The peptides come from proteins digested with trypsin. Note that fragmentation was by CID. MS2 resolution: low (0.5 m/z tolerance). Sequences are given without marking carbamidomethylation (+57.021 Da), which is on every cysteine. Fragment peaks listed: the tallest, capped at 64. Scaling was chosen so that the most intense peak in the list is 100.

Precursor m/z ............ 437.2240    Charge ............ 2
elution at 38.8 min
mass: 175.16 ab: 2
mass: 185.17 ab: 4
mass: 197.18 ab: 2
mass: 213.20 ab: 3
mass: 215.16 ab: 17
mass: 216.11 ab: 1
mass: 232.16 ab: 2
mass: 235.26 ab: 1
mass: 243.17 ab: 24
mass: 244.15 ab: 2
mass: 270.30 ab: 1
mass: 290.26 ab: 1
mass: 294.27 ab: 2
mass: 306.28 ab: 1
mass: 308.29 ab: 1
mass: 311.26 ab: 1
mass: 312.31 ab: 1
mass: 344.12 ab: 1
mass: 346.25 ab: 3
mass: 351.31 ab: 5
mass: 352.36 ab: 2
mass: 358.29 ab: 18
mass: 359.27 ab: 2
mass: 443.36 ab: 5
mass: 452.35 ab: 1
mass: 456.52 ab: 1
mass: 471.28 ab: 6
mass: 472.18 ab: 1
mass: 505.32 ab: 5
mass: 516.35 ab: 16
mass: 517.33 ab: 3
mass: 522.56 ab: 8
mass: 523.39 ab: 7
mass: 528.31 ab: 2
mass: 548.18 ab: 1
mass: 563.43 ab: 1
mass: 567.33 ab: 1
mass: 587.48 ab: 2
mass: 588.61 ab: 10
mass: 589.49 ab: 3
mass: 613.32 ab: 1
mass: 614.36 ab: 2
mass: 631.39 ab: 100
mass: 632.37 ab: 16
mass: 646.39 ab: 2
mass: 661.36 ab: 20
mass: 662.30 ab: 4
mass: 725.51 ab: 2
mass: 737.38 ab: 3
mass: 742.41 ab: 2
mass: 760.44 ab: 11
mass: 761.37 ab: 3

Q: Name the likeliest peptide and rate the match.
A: IEDLGNGR - 0.99

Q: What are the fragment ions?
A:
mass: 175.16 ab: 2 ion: ?
mass: 185.17 ab: 4 ion: ?
mass: 197.18 ab: 2 ion: ?
mass: 213.20 ab: 3 ion: ?
mass: 215.16 ab: 17 ion: a2 or y2-NH3
mass: 216.11 ab: 1 ion: ?
mass: 232.16 ab: 2 ion: ?
mass: 235.26 ab: 1 ion: ?
mass: 243.17 ab: 24 ion: b2
mass: 244.15 ab: 2 ion: ?
mass: 270.30 ab: 1 ion: ?
mass: 290.26 ab: 1 ion: ?
mass: 294.27 ab: 2 ion: ?
mass: 306.28 ab: 1 ion: ?
mass: 308.29 ab: 1 ion: ?
mass: 311.26 ab: 1 ion: ?
mass: 312.31 ab: 1 ion: ?
mass: 344.12 ab: 1 ion: ?
mass: 346.25 ab: 3 ion: y3
mass: 351.31 ab: 5 ion: ?
mass: 352.36 ab: 2 ion: ?
mass: 358.29 ab: 18 ion: b3
mass: 359.27 ab: 2 ion: b3+i
mass: 443.36 ab: 5 ion: a4
mass: 452.35 ab: 1 ion: ?
mass: 456.52 ab: 1 ion: ?
mass: 471.28 ab: 6 ion: b4
mass: 472.18 ab: 1 ion: b4+i
mass: 505.32 ab: 5 ion: ?
mass: 516.35 ab: 16 ion: y5
mass: 517.33 ab: 3 ion: y5+i
mass: 522.56 ab: 8 ion: ?
mass: 523.39 ab: 7 ion: ?
mass: 528.31 ab: 2 ion: ?
mass: 548.18 ab: 1 ion: ?
mass: 563.43 ab: 1 ion: ?
mass: 567.33 ab: 1 ion: ?
mass: 587.48 ab: 2 ion: ?
mass: 588.61 ab: 10 ion: ?
mass: 589.49 ab: 3 ion: ?
mass: 613.32 ab: 1 ion: ?
mass: 614.36 ab: 2 ion: ?
mass: 631.39 ab: 100 ion: y6
mass: 632.37 ab: 16 ion: y6+i
mass: 646.39 ab: 2 ion: ?
mass: 661.36 ab: 20 ion: ?
mass: 662.30 ab: 4 ion: ?
mass: 725.51 ab: 2 ion: ?
mass: 737.38 ab: 3 ion: ?
mass: 742.41 ab: 2 ion: y7-H2O
mass: 760.44 ab: 11 ion: y7
mass: 761.37 ab: 3 ion: y7+i

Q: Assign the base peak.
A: Ion: y6. m/z: 631.39. Corresponds to the last 6 residues (DLGNGR), charge 1+.

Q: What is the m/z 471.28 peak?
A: The ion observed at m/z 471.28 is b4. It represents the first 4 residues (IEDL), charge 1+.

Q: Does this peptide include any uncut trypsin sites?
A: No missed sites.

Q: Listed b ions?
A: b2, b3 and b4.